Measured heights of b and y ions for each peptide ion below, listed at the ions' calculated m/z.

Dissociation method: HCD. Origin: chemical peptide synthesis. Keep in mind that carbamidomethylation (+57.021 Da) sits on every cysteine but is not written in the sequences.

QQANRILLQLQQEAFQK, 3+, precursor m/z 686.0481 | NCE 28
147.113  44 "y1"
257.124  22 "b2"
275.171  33 "y2"
356.198  11 "b6^2+"
412.741  22 "b7^2+"
422.240  50 "y3"
439.722  11 "y7^2+"
469.283  17 "b8^2+"
493.277  50 "y4"
496.264  11 "y8^2+"
533.312  33 "b9^2+"
589.854  11 "b10^2+"
622.320  50 "y5"
653.883  11 "b11^2+"
711.390  11 "b6"
750.378  94 "y6"
824.474  28 "b7"
864.991  22 "y14^2+"
878.437  100 "y7"
900.510  89 "y15^2+"
937.558  39 "b8"
955.516  6 "b16^2+"
964.539  17 "y16^2+"
991.521  94 "y8"
1065.616  28 "b9"
1119.579  33 "y9"
1178.700  17 "b10"
1232.663  22 "y10"

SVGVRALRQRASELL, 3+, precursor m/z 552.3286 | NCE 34
132.102  100 "y1"
187.108  33 "b2"
499.299  67 "b5"

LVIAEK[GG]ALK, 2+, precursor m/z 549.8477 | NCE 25
147.113  12 "y1"
213.160  59 "b2"
260.197  5 "y2"
326.244  9 "b3"
397.281  4 "b4"
443.771  43 "y7^2+"
493.306  8 "y8^2+"
573.372  6 "y4"
702.414  15 "y5"
773.452  50 "y6"
886.536  100 "y7"
952.583  6 "b8"
985.604  6 "y8"

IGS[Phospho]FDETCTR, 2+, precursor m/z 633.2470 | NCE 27
171.113  20 "b2"
175.119  16 "y1"
276.167  14 "y2"
338.111  18 "b3"
436.197  28 "y3"
537.245  58 "y4"
600.207  11 "b5"
666.288  64 "y5"
781.315  100 "y6"
928.383  34 "y7"
1095.381  19 "y8"
1152.403  33 "y9"

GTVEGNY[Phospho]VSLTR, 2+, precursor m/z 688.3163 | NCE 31
159.076  8 "b2"
175.119  11 "y1"
258.145  5 "b3"
276.167  13 "y2"
387.187  4 "b4"
389.251  8 "y3"
466.716  3 "y7^2+"
476.283  34 "y4"
495.226  7 "y8^2+"
559.748  4 "y9^2+"
575.351  26 "y5"
609.282  4 "y10^2+"
818.381  17 "y6"
989.445  100 "y8"
1100.466  31 "b10"
1118.488  24 "y9"
1217.556  4 "y10"

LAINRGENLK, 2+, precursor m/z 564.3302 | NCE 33
147.113  51 "y1"
185.128  30 "b2"
260.197  16 "y2"
298.213  2 "b3"
374.240  9 "y3"
415.728  2 "y7^2+"
434.735  10 "b8^2+"
472.270  21 "y8^2+"
491.277  2 "b9^2+"
507.788  30 "y9^2+"
560.304  8 "y5"
568.357  8 "b5"
625.378  2 "b6"
716.405  4 "y6"
754.421  30 "b7"
830.448  23 "y7"
868.464  100 "b8"
943.532  33 "y8"
981.548  31 "b9"
1014.569  26 "y9"

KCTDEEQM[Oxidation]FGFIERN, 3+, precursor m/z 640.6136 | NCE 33
133.061  94 "y1"
266.148  5 "y4^2+"
289.133  6 "b2"
289.162  27 "y2"
382.150  13 "b6^2+"
390.181  5 "b3"
418.204  39 "y3"
446.179  5 "b7^2+"
505.208  18 "b4"
519.697  19 "b8^2+"
531.289  52 "y4"
634.250  19 "b5"
678.357  45 "y5"
735.378  100 "y6"
763.293  27 "b6"
882.447  60 "y7"
891.351  29 "b7"
1029.482  8 "y8"
1038.387  8 "b8"

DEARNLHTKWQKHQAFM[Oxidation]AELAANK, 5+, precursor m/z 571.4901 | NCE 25
147.113  9 "y1"
245.077  2 "b2"
258.661  12 "y5^2+"
261.156  12 "y2"
332.193  26 "y3"
358.701  2 "y7^2+"
403.230  79 "y4"
418.704  2 "b7^2+"
469.228  2 "b8^2+"
503.264  2 "b12^3+"
516.314  100 "y5"
533.275  7 "b9^2+"
615.315  7 "b15^3+"
626.315  5 "b10^2+"
645.357  21 "y6"
664.338  28 "b16^3+"
673.347  5 "y17^3+"
690.344  7 "b11^2+"
713.350  53 "b17^3+"
716.394  16 "y7"
737.029  74 "b18^3+"
780.043  72 "b19^3+"
817.738  7 "b20^3+"

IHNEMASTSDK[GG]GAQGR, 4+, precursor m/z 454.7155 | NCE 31
175.119  9 "y1"
232.140  29 "y2"
251.150  31 "b2"
360.199  41 "y3"
365.193  13 "b3"
365.701  13 "y6^2+"
423.215  11 "y7^2+"
431.236  22 "y4"
466.731  41 "y8^2+"
488.258  100 "y5"
494.236  91 "b4"
517.255  17 "y9^2+"
560.771  22 "y10^2+"
596.289  11 "y11^2+"
625.276  60 "b5"
696.313  27 "b6"
730.395  19 "y6"
845.422  19 "y7"
932.454  22 "y8"

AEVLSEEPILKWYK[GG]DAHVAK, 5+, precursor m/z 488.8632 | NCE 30
147.113  25 "y1"
201.087  73 "b2"
218.150  27 "y2"
263.161  19 "y5^2+"
300.155  82 "b3"
317.218  18 "y3"
413.239  23 "b4"
441.743  5 "y7^2+"
453.910  9 "y10^3+"
454.277  13 "y4"
491.605  32 "y11^3+"
500.271  10 "b5"
523.275  15 "y8^2+"
525.314  12 "y5"
529.300  17 "y12^3+"
561.651  100 "y13^3+"
616.315  31 "y9^2+"
629.314  13 "b6"
640.341  24 "y6"
680.362  49 "y10^2+"
736.904  92 "y11^2+"
758.357  6 "b7"
793.446  31 "y12^2+"
841.972  26 "y13^2+"
882.479  16 "y7"
906.494  5 "y14^2+"
1014.531  4 "y16^2+"
1045.542  13 "y8"
1231.622  13 "y9"